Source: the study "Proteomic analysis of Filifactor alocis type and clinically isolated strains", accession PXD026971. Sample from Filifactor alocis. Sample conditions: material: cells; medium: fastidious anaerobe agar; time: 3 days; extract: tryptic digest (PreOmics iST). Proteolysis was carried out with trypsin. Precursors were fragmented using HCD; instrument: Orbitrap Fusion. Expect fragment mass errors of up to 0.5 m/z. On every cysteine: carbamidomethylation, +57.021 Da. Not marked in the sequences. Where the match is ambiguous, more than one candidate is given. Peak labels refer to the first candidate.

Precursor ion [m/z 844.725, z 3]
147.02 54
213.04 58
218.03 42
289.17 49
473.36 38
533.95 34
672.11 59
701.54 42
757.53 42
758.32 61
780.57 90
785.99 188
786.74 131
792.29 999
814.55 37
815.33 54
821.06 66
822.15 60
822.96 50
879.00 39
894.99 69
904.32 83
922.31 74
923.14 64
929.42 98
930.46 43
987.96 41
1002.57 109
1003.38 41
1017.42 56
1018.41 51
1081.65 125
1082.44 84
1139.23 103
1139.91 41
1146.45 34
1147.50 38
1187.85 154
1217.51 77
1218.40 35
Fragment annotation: 147.02 (y1), 218.03 (y2), 289.17 (y3), 473.36 (y5), 701.54 (y7), 814.55 (y8), 929.42 (y9), 533.95 (y10 2+), 879.00 (y16 2+), 922.31 (y17 2+), 1002.57 (y18 2+), 1081.65 (y20 2+), 1139.23 (y21 2+), 1187.85 (y22 2+), 792.29 (y22 3+), 785.99 (y22-H2O 3+), 930.46 (y9 isotope)
Ranked matches:
1. ASPDGTCSIEGDEFHDIDIAIAAK | 99%
PTMs: only the fixed ones
Theoretical neutral mass: 2531.1486 Da
Explained intensity: 62%
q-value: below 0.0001
Protein match: Glutaconate CoA-transferase subunit A (gctA, D6GTN1)